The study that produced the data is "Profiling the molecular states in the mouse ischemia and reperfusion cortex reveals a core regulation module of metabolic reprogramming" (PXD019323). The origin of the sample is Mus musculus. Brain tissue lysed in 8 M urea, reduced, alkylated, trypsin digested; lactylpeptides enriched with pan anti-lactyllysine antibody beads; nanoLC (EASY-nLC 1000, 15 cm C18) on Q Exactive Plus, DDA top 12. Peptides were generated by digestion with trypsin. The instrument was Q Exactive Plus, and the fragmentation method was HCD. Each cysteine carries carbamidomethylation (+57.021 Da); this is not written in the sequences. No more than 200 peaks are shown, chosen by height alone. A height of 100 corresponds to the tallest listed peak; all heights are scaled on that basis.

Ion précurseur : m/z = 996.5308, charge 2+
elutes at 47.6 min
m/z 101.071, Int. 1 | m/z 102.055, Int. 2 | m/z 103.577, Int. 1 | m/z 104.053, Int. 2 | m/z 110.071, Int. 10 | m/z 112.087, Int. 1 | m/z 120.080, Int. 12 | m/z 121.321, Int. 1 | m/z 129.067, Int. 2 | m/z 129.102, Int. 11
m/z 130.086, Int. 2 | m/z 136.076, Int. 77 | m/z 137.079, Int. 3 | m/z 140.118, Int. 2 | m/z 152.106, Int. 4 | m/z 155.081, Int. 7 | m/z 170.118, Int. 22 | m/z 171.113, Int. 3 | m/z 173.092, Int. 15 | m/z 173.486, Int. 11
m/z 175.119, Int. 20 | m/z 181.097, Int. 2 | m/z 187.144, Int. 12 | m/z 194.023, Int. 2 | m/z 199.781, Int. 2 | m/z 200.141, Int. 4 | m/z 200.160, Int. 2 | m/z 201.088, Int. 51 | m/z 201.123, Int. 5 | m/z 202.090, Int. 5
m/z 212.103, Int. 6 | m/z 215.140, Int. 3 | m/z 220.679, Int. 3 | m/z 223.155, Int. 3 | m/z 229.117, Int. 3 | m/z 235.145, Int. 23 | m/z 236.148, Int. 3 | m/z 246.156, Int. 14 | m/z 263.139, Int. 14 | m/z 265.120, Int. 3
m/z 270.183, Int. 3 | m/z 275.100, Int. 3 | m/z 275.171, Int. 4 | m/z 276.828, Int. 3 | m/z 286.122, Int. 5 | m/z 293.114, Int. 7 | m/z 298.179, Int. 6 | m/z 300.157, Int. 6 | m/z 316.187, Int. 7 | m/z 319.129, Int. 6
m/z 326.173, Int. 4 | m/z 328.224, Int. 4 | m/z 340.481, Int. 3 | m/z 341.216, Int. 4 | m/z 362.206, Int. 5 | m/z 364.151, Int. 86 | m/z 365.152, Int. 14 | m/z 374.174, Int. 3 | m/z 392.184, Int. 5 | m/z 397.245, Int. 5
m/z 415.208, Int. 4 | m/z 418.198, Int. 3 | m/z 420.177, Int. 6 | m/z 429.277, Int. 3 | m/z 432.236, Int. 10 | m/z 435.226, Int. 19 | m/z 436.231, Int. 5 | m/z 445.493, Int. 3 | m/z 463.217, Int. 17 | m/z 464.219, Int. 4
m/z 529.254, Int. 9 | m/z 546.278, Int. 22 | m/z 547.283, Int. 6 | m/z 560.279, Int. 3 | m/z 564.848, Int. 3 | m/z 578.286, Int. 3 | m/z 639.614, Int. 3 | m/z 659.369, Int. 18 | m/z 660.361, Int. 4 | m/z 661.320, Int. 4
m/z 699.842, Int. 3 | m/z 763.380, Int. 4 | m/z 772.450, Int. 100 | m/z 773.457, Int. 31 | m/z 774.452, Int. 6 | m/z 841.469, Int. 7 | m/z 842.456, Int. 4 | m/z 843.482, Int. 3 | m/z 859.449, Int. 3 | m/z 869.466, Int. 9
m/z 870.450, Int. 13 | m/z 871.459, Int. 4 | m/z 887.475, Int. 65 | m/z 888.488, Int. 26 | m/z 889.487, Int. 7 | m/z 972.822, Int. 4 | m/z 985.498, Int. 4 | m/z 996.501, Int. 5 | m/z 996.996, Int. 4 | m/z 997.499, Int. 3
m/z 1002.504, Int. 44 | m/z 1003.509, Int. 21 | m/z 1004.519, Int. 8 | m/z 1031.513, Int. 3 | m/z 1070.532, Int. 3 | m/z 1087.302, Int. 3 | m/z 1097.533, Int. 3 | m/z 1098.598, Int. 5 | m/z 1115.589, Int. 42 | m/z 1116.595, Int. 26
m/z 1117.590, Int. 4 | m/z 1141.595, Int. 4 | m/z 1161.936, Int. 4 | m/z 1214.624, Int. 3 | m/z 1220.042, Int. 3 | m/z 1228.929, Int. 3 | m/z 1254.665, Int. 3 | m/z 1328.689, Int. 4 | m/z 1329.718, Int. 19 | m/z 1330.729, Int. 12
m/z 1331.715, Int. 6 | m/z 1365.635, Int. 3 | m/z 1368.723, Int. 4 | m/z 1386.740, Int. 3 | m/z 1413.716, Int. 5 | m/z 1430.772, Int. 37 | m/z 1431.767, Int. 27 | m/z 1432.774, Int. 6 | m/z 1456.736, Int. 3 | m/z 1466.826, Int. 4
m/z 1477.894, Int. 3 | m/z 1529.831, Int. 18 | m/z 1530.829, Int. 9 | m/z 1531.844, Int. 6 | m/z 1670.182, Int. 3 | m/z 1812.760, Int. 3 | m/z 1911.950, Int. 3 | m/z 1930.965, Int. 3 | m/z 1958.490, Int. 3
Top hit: AEYVVTK(+86.04)LDDLINWAR
Est. probability: 0.90
Monoisotopic mass: 1991.0364 Da; Intensity explained: 73%; Bond coverage: 14 of 15; Protein: NADH dehydrogenase [ubiquinone] iron-sulfur protein 7, mitochondrial (Ndufs7, Q9DC70); Position in protein: 71-86; Measured neutral mass: 1991.047 Da; Order not fixed by the main ion series: A1-E2
Fragment assignments: y1 (175.119), y2 (246.156), y3 (432.236), y4 (546.278), y5 (659.369), y6 (772.450), y7 (887.475), y8 (1002.504), y9 (1115.589), y10 (1329.718), y11 (1430.772), y12 (1529.831), b2 (201.088), b3 (364.151), b4 (463.217), y3-NH3 (415.208), y4-NH3 (529.254), y7-H2O (869.466), y7-NH3 (870.450), b7-H2O (859.449), a2 (173.092), a4 (435.226), internal VT (201.123), internal LD (229.117), internal YV-CO (235.145), internal YV (263.139), internal EY-CO (265.120), internal EY-H2O (275.100), internal EY (293.114), internal TK(+86.04)-H2O (298.179), internal TK(+86.04) (316.187), internal K(+86.04)L (328.224), internal YVV (362.206), internal EYV-H2O (374.174), internal EYV (392.184), imm E (102.055), imm R-NH3 (112.087), imm Y (136.076), imm Y 13C (137.079), b2 13C (202.090), internal YV-CO 13C (236.148), b3 13C (365.152), a4 13C (436.231), b4 13C (464.219), y4 13C (547.283), y6 13C (773.457), y7-NH3 13C (871.459), y8 13C (1003.509), y8 13C2 (1004.519), y9 13C (1116.595), y9 13C2 (1117.590), y10 13C (1330.729), y11 13C (1431.767), y11 13C2 (1432.774), y12 13C (1530.829), y12 13C2 (1531.844)